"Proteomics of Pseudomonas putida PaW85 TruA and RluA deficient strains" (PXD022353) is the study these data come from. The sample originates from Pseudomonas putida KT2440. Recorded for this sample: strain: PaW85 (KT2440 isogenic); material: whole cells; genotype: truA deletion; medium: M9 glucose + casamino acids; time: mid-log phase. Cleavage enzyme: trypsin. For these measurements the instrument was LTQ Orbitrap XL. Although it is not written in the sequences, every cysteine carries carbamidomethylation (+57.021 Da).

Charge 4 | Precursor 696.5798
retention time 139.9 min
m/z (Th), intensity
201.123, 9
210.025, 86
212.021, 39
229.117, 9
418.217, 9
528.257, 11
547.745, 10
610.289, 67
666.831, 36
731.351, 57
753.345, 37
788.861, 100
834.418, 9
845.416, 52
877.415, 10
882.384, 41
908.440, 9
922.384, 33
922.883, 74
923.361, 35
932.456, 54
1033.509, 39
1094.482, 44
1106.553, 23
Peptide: YLHNPPADADLDELAEGQHWAQHR (0.90)
Molecular formula: C122H175N37O39
Precursor error: +1.9 ppm
Explained intensity: 46%
Species: Pseudomonas putida
Annotated peaks:
mz,ion
201.12,internal DL-CO
229.12,internal DL
528.26,b4
547.75,b10 2+
610.29,y10 2+
666.83,y11 2+
731.35,y12 2+
788.86,y13 2+
834.42,y6
845.42,y14 2+
908.44,b8
1094.48,b10